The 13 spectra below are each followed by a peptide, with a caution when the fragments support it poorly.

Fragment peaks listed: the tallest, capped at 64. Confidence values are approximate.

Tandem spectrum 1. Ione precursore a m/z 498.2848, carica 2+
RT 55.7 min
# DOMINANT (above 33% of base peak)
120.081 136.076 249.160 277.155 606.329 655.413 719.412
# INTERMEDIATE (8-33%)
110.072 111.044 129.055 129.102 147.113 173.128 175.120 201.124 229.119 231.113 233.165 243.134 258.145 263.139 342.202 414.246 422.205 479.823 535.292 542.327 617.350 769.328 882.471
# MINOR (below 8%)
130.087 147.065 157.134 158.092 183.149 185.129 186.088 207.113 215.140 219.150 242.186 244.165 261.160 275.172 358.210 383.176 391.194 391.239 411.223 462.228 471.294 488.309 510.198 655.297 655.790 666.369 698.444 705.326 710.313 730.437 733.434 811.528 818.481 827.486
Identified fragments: 147.113 -> y1 +K, 275.172 -> y2 +Q, 422.205 -> y3 +M(+15.99), 535.292 -> y4 +L, 606.329 -> y5 +A, 719.412 -> y6 +L, 882.471 -> y7 +Y, 277.155 -> b2 +LY, 129.102 -> y1-H2O, 130.087 -> y1-NH3, 258.145 -> y2-NH3, 358.210 -> y3-CH4SO, 471.294 -> y4-CH4SO, 542.327 -> y5-CH4SO, 655.413 -> y6-CH4SO, 818.481 -> y7-CH4SO, 249.160 -> a2, 157.134 -> int. LA-CO, 185.129 -> int. LA, 136.076 -> imm(Y)
Candidates, best first:
  LYLALM(+15.99)QK [almost certain, 99%]
Measured neutral mass: 994.555 Da

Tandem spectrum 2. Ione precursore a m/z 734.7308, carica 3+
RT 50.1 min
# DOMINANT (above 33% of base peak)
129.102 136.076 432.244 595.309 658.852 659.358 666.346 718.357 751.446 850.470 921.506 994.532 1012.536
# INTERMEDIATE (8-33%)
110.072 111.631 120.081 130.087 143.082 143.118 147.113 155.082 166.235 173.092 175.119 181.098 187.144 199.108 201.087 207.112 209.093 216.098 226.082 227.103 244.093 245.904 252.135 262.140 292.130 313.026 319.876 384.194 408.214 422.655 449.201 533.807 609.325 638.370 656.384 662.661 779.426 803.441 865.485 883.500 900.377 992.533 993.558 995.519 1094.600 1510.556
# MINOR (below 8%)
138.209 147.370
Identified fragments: 147.113 -> y1 +K, 262.140 -> y2 +D, 432.244 -> y4 +GL, 595.309 -> y5 +Y, 666.346 -> y6 +A, 779.426 -> y7 +I, 850.470 -> y8 +A, 921.506 -> y9 +A, 992.533 -> y10 +A, 1012.536 -> b8, 129.102 -> y1-H2O, 130.087 -> y1-NH3, 143.082 -> int. AA, 155.082 -> int. TA-H2O, 173.092 -> int. TA, 181.098 -> int. PT-H2O, 199.108 -> int. PT, 209.093 -> int. EP-H2O, 216.098 -> int. NE-CO, 226.082 -> int. NE-H2O, 227.103 -> int. EP, 244.093 -> int. NE, 292.130 -> int. AYG, 449.201 -> int. YGLD, 136.076 -> imm(Y)
Candidates, best first:
  (+42.01)-NVMRIINEPTAAAIAYGLDK [highly likely, 90%]
Measured neutral mass: 2201.171 Da

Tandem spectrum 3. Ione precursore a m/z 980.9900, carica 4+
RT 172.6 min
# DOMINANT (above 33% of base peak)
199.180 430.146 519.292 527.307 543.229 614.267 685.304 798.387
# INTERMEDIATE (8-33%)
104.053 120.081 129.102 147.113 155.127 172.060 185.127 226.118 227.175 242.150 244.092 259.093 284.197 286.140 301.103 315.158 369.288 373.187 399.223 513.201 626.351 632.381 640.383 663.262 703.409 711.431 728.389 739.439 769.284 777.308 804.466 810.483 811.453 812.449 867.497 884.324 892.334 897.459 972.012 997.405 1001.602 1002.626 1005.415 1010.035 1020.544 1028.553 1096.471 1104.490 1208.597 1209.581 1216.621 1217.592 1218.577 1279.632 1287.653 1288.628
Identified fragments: 147.113 -> y1 +K, 519.292 -> y5, 632.381 -> y6 +L, 703.409 -> y7 +A, 804.466 -> y8 +T, 1020.544 -> y10 +SE, 1208.597 -> y12 +GM, 1279.632 -> y13 +A, 129.102 -> y1-H2O, 104.053 -> imm(M), 120.081 -> imm(F)
Candidates, best first:
  (-17.03)-QSSDKFVSELWKDVDRIIGLDQVAGMSETALPGAFK [about even, 60%]
Measured neutral mass: 3919.931 Da

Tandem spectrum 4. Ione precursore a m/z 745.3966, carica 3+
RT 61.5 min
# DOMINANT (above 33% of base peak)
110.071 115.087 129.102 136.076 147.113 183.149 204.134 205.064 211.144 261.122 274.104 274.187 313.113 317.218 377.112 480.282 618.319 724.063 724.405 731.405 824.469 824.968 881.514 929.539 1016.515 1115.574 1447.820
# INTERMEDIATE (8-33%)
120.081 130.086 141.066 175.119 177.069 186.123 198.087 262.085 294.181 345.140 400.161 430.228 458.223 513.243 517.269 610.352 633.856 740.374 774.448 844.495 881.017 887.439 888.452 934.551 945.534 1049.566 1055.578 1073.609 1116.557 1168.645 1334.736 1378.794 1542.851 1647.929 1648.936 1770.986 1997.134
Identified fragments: 147.113 -> y1 +K, 204.134 -> y2 +G, 317.218 -> y3 +I, 480.282 -> y4 +Y, 610.352 -> y10²⁺, 1334.736 -> y11 +D, 1447.820 -> y12 +I, 724.405 -> y12²⁺, 1647.929 -> y14 +TV, 824.469 -> y14²⁺, 881.017 -> y15²⁺ +I, 929.539 -> y16²⁺ +P, 205.064 -> b2 +M(+15.99)G, 262.085 -> b3 +G, 377.112 -> b4 +D, 129.102 -> y1-H2O, 130.086 -> y1-NH3, 186.123 -> y2-H2O, 141.066 -> b2-CH4SO, 198.087 -> b3-CH4SO, 313.113 -> b4-CH4SO, 177.069 -> a2, 724.063 -> precursor-CH4SO³⁺, 136.076 -> imm(Y), 824.968 -> y14²⁺ M+1, 881.514 -> y15²⁺ M+1, 1648.936 -> y14 M+1
Candidates, best first:
  M(+15.99)GGDPITVIDEIRDLLYIGK [almost certain, 99%]
Measured neutral mass: 2233.168 Da

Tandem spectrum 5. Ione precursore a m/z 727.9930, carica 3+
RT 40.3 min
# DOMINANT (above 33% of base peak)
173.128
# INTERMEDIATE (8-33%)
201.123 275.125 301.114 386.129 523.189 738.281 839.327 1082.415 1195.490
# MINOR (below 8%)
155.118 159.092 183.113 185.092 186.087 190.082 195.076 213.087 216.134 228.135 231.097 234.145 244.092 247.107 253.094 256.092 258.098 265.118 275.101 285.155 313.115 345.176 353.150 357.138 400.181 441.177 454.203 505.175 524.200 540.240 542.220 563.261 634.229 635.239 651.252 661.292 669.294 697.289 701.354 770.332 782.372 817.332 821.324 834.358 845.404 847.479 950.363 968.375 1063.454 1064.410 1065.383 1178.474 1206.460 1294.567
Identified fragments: 386.129 -> y3 +HDD, 523.189 -> y4 +H, 651.252 -> y5 +Q, 738.281 -> y6 +S, 839.327 -> y7 +T, 968.375 -> y8 +E, 1082.415 -> y9 +N, 1195.490 -> y10 +I, 1294.567 -> y11 +V, 661.292 -> y17³⁺, 201.123 -> b2 +TV, 505.175 -> y4-H2O, 253.094 -> y4-H2O²⁺, 821.324 -> y7-H2O, 950.363 -> y8-H2O, 1064.410 -> y9-H2O, 1065.383 -> y9-NH3, 1178.474 -> y10-NH3, 183.113 -> b2-H2O, 285.155 -> b5-H2O²⁺, 173.128 -> a2, 213.087 -> int. ET-H2O, 228.135 -> int. IN, 231.097 -> int. ET, 244.092 -> int. NE, 275.125 -> int. HH, 454.203 -> int. TSQH
Candidates, best first:
  TVETRDGQ(+0.98)VINETSQHHDD [highly likely, 85%]
  TVETR(+0.98)DGQVINETSQHHDD [less likely, 10%]
  TVETRDGQVINETSQHHDD at M+1 [less likely, 5%]
Measured neutral mass: 2180.957 Da

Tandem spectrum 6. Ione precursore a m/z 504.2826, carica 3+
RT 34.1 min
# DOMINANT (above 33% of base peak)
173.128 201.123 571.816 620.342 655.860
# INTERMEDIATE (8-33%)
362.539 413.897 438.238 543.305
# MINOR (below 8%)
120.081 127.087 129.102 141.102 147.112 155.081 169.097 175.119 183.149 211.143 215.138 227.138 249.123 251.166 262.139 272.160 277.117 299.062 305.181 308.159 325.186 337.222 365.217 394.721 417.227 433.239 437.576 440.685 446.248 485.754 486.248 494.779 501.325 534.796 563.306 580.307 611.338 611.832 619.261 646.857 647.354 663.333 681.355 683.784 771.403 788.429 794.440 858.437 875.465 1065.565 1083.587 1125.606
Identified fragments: 175.119 -> y1 +R, 501.325 -> y4 +GLR, 251.166 -> y4²⁺, 788.429 -> y7 +GTE, 394.721 -> y7²⁺, 875.465 -> y8 +S, 438.238 -> y8²⁺, 494.779 -> y9²⁺ +I, 543.305 -> y10²⁺ +P, 571.816 -> y11²⁺ +G, 620.342 -> y12²⁺ +P, 413.897 -> y12³⁺, 655.860 -> y13²⁺ +A, 437.576 -> y13³⁺, 201.123 -> b2 +SL, 272.160 -> b3 +A, 771.403 -> y7-NH3, 858.437 -> y8-NH3, 534.796 -> y10-NH3²⁺, 1125.606 -> y11-NH3, 563.306 -> y11-NH3²⁺, 611.338 -> y12-H2O²⁺, 611.832 -> y12-NH3²⁺, 646.857 -> y13-H2O²⁺, 647.354 -> y13-NH3²⁺, 173.128 -> a2, 127.087 -> int. PG-CO, 141.102 -> int. AP-CO, 155.081 -> int. PG, 169.097 -> int. AP, 183.149 -> int. PI-CO, 211.143 -> int. PI, 365.217 -> int. PGPI
Candidates, best first:
  SLAPGPISGTEGLRR [almost certain, 99%]
Measured neutral mass: 1509.826 Da

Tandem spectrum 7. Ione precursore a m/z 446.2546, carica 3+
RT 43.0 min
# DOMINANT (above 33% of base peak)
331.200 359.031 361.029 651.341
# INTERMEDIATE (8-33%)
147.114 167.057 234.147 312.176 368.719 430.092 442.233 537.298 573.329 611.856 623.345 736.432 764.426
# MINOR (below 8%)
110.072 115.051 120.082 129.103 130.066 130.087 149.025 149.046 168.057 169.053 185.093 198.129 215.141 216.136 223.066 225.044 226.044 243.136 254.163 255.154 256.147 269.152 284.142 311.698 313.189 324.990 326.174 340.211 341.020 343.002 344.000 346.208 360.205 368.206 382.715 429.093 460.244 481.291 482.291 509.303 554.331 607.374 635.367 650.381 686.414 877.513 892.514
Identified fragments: 147.114 -> y1 +K, 234.147 -> y2 +S, 331.200 -> y3 +P, 460.244 -> y4 +E, 573.329 -> y5 +L, 686.414 -> y6 +I, 611.856 -> y10²⁺, 115.051 -> b2 +GG, 368.206 -> b4 +PR, 651.341 -> b6 +PW, 326.174 -> b6²⁺, 764.426 -> b7 +I, 382.715 -> b7²⁺, 877.513 -> b8 +L, 129.103 -> y1-H2O, 130.087 -> y1-NH3, 216.136 -> y2-H2O, 313.189 -> y3-H2O, 442.233 -> y4-H2O, 340.211 -> a4, 623.345 -> a6, 736.432 -> a7, 185.093 -> int. PS, 215.141 -> int. LE-CO, 243.136 -> int. LE, 254.163 -> int. PR, 256.147 -> int. PW-CO, 284.142 -> int. PW, 537.298 -> int. PRPW, 650.381 -> int. PRPWI
Candidates, best first:
  GGPRPWILEPSK [almost certain, 99%]
Measured neutral mass: 1335.742 Da

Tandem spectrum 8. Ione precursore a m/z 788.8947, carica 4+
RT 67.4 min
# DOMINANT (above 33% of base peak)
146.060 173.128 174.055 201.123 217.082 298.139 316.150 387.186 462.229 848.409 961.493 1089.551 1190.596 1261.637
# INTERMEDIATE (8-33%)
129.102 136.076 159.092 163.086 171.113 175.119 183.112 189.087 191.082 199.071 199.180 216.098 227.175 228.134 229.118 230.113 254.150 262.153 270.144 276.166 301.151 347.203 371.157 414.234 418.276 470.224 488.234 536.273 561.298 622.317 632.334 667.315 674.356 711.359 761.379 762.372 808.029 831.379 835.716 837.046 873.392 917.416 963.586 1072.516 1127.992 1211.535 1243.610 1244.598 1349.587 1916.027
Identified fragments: 175.119 -> y1 +R, 276.166 -> y2 +T, 347.203 -> y3 +A, 462.229 -> y4 +D, 561.298 -> y5 +V, 632.334 -> y6 +A, 761.379 -> y7 +E, 848.409 -> y8 +S, 961.493 -> y9 +L, 1089.551 -> y10 +Q, 1190.596 -> y11 +T, 1261.637 -> y12 +A, 831.379 -> y8-NH3, 1072.516 -> y10-NH3, 536.273 -> y10-H2O²⁺, 1244.598 -> y12-NH3, 622.317 -> y12-H2O²⁺, 216.098 -> int. SGA, 298.139 -> int. DTV-H2O, 301.151 -> int. ATQ, 316.150 -> int. DTV, 387.186 -> int. DTVA, 414.234 -> int. ATQL
Candidates, best first:
  VSSKVSGAQEMVSSAKDTVATQLSEAVDATR [highly likely, 90%]
Measured neutral mass: 3151.550 Da

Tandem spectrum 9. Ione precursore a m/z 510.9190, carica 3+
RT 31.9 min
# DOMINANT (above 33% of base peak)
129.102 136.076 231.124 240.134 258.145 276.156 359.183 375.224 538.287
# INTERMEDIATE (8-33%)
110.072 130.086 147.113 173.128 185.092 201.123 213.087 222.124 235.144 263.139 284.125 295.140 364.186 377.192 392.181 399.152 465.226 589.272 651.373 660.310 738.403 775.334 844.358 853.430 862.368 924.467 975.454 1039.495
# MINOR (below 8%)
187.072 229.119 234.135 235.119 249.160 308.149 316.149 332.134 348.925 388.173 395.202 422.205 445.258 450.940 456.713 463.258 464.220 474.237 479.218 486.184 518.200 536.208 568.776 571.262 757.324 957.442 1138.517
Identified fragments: 147.113 -> y1 +K, 276.156 -> y2 +E, 375.224 -> y3 +V, 538.287 -> y4 +Y, 651.373 -> y5 +L, 738.403 -> y6 +S, 853.430 -> y7 +D, 924.467 -> y8 +A, 1039.495 -> y9 +D, 568.776 -> y10²⁺ +P, 258.145 -> b2 +EK, 395.202 -> b3 +H, 129.102 -> y1-H2O, 130.086 -> y1-NH3, 240.134 -> b2-H2O, 377.192 -> b3-H2O, 589.272 -> b5-H2O, 295.140 -> b5-H2O²⁺, 660.310 -> b6-H2O, 775.334 -> b7-H2O, 388.173 -> b7-H2O²⁺, 862.368 -> b8-H2O, 975.454 -> b9-H2O, 1138.517 -> b10-H2O, 173.128 -> int. SL-CO, 185.092 -> int. PD-CO, 187.072 -> int. DA, 201.123 -> int. SL, 213.087 -> int. PD, 229.119 -> int. VE, 235.119 -> int. HP, 235.144 -> int. YV-CO, 263.139 -> int. YV, 284.125 -> int. PDA, 316.149 -> int. DSL, 364.186 -> int. SLY, 392.181 -> int. YVE, 399.152 -> int. PDAD, 463.258 -> int. SLYV, 486.184 -> int. PDADS, 110.072 -> imm(H), 136.076 -> imm(Y)
Candidates, best first:
  EKHPDADSLYVEK [almost certain, 99%]
Measured neutral mass: 1529.735 Da

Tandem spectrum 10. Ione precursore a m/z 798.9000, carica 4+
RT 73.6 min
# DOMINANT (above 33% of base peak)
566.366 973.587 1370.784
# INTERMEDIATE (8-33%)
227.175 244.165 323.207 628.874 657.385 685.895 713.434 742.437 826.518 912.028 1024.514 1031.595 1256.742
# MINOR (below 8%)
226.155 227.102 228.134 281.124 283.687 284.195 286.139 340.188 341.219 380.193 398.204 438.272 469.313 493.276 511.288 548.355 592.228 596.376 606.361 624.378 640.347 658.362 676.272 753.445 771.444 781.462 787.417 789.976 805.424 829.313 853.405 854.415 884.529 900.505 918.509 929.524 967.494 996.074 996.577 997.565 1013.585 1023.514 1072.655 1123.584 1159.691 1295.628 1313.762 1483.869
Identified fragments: 244.165 -> y2 +PK, 469.313 -> y4 +PK, 566.366 -> y5 +P, 283.687 -> y5²⁺, 713.434 -> y6 +F, 826.518 -> y7 +L, 973.587 -> y8 +F, 1072.655 -> y9 +V, 1159.691 -> y10 +S, 1256.742 -> y11 +P, 628.874 -> y11²⁺, 1313.762 -> y12 +G, 657.385 -> y12²⁺, 1483.869 -> y14 +VA, 742.437 -> y14²⁺, 787.417 -> y22³⁺, 226.155 -> y2-H2O, 228.134 -> int. VAG, 323.207 -> int. PPK
Candidates, best first:
  RKC(+57.02)C(+57.02)VEC(+57.02)PPC(+57.02)PAPPVAGPSVFLFPPKPK [highly likely, 90%]
Measured neutral mass: 3191.571 Da

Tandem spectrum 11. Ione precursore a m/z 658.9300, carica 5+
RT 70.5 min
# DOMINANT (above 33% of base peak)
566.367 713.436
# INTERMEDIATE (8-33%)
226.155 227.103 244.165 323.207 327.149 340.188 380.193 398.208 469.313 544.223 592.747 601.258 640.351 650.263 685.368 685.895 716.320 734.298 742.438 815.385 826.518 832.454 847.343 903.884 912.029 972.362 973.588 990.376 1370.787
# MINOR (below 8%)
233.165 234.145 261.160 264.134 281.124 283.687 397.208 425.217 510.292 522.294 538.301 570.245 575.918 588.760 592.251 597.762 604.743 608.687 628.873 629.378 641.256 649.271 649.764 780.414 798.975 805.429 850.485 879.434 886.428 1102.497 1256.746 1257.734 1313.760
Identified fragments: 244.165 -> y2 +PK, 469.313 -> y4 +PK, 566.367 -> y5 +P, 283.687 -> y5²⁺, 713.436 -> y6 +F, 826.518 -> y7 +L, 973.588 -> y8 +F, 1256.746 -> y11 +PSV, 628.873 -> y11²⁺, 1313.760 -> y12 +G, 1370.787 -> y13 +G, 685.895 -> y13²⁺, 742.438 -> y14²⁺ +L, 798.975 -> y15²⁺ +L, 912.029 -> y17²⁺ +PE, 226.155 -> y2-H2O, 323.207 -> int. PPK, 340.188 -> int. PEL, 510.292 -> int. PELLG, 629.378 -> y11²⁺ M+1
Candidates, best first:
  (+43.01)-C(+57.02)DKTHTC(+57.02)PPC(+57.02)PAPELLGGPSVFLFPPKPK [highly likely, 90%]
Measured neutral mass: 3289.614 Da

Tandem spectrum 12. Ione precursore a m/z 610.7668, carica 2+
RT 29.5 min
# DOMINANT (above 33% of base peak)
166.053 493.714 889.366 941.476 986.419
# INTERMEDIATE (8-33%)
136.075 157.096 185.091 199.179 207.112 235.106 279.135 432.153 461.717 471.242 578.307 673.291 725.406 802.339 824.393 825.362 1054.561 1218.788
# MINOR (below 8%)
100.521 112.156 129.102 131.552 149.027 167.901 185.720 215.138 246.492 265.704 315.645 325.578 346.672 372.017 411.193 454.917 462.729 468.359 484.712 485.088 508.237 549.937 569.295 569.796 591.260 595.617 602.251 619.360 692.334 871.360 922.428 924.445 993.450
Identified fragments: 166.053 -> y1 +M(+15.99), 432.153 -> y3 +HE, 602.251 -> y5 +GL, 673.291 -> y6 +A, 802.339 -> y7 +E, 889.366 -> y8 +S, 986.419 -> y9 +P, 493.714 -> y9²⁺, 235.106 -> b2 +YA, 871.360 -> y8-H2O, 461.717 -> y9-CH4SO²⁺, 484.712 -> y9-H2O²⁺, 207.112 -> a2, 157.096 -> int. PS-CO, 185.091 -> int. PS, 136.075 -> imm(Y)
Candidates, best first:
  YAPSEAGLHEM(+15.99) [almost certain, 99%]
Measured neutral mass: 1219.519 Da

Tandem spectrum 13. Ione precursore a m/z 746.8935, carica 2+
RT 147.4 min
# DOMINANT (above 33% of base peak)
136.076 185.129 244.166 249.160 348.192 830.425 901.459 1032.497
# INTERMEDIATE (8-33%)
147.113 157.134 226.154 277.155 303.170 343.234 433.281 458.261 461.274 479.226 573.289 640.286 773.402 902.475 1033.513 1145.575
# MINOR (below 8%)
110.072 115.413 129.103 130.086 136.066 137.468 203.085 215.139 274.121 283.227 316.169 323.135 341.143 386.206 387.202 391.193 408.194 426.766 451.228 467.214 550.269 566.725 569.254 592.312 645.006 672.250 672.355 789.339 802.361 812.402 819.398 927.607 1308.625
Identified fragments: 147.113 -> y1 +K, 244.166 -> y2 +P, 343.234 -> y3 +V, 458.261 -> y4 +D, 573.289 -> y5 +D, 672.355 -> y6 +V, 773.402 -> y7 +T, 387.202 -> y7²⁺, 830.425 -> y8 +G, 901.459 -> y9 +A, 451.228 -> y9²⁺, 1032.497 -> y10 +M, 1145.575 -> y11 +I, 1308.625 -> y12 +Y, 185.129 -> b2 +AL, 348.192 -> b3 +Y, 461.274 -> b4 +I, 592.312 -> b5 +M, 129.103 -> y1-H2O, 130.086 -> y1-NH3, 226.154 -> y2-H2O, 812.402 -> y8-H2O, 902.475 -> b9-H2O, 157.134 -> a2, 433.281 -> a4, 203.085 -> int. MA, 249.160 -> int. LY-CO, 277.155 -> int. LY, 316.169 -> int. IMA, 408.194 -> int. YIM, 136.076 -> imm(Y)
Candidates, best first:
  ALYIMAGTVDDVPK [almost certain, 99%]
Measured neutral mass: 1491.772 Da

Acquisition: The biological material was derived from Homo sapiens. Fragmentation technique: HCD.